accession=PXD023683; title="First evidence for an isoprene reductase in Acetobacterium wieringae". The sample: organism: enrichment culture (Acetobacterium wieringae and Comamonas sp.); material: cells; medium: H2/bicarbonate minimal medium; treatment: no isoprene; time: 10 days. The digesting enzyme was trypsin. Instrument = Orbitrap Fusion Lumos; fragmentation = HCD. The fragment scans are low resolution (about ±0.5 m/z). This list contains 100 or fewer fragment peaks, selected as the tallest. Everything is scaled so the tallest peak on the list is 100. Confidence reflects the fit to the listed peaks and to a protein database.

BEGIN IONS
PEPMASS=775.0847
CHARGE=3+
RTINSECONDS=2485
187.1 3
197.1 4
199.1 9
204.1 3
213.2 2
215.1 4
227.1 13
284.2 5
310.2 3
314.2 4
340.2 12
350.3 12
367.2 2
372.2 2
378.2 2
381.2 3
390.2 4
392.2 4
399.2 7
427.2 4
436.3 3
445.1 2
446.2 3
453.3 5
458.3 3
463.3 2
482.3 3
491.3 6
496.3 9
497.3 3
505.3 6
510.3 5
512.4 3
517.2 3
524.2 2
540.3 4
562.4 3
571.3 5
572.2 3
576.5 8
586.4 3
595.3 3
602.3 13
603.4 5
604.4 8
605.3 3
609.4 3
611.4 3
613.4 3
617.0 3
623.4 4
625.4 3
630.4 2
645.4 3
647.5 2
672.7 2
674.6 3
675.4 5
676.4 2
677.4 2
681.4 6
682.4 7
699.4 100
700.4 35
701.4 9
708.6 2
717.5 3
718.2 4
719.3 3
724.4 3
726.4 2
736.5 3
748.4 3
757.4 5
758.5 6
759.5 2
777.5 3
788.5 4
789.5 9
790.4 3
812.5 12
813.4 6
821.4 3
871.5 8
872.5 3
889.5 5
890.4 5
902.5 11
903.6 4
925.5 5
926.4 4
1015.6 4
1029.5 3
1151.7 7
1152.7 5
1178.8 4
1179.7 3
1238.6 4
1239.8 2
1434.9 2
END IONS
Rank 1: ILYDVLATPVSPELLPPDADGK
Est. probability: 0.99
PTMs: none; Chemical formula: C107H171N23O34; Calculated monoisotopic mass: 2322.2359 Da; Precursor error: -1.6 ppm; Explained intensity: 49%; Bond coverage: 12 of 21; Neutral mass: 2322.232 Da
Interpreted peaks: y_2 (204.1) | y_6 (602.3) | y_7 (699.4) | y_7(2+) (350.3) | y_8 (812.5) | y_9 (925.5) | y_11 (1151.7) | y_12 (1238.6) | y_14 (1434.9) | b_2 (227.1) | b_5 (604.4) | b_6 (717.5) | b_7 (788.5) | b_8 (889.5) | y_7-18 (681.4) | b_5-18 (586.4) | b_8-18 (871.5) | a_2 (199.1) | y_6 M+1 (603.4) | b_5 M+1 (605.3) | y_7 M+1 (700.4) | y_8 M+1 (813.4) | b_8-18 M+1 (872.5) | y_11 M+1 (1152.7) | y_12 M+1 (1239.8)